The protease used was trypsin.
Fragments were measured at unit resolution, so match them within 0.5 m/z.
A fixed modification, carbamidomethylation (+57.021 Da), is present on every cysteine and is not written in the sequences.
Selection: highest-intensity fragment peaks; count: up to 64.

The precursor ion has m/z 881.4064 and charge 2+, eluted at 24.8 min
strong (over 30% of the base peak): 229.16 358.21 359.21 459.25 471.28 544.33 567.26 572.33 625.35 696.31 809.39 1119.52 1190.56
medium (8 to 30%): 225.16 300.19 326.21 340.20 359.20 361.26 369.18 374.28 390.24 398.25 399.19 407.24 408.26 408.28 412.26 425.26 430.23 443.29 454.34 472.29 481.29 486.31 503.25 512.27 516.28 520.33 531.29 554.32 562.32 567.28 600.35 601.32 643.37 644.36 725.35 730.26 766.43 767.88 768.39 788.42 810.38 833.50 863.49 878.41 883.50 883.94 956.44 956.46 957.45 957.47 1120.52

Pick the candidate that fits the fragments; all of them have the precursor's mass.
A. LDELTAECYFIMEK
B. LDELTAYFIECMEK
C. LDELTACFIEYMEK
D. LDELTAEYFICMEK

B, peptide LDELTAYFIECMEK. Count the b and y ions that match: 9 for A, 12 for B, 8 for C and 9 for D.

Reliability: near certain, 99%
Labelled peaks:
ion	m/z
b4	471.28
b5	572.33
b6-H2O	625.35
y6	809.39
y9	1190.56
b3	358.21
y5	696.31
y4	567.26
b2	229.16
y8	1119.52
a5	544.33
b7-H2O	788.42
b3-H2O	340.20
b4 13C	472.29
y7	956.46
b5-H2O	554.32
y6 13C	810.38
b6	643.37
a4	443.29
y3-NH3	390.24
y3	407.24
b3 13C	359.20
y8 13C	1120.52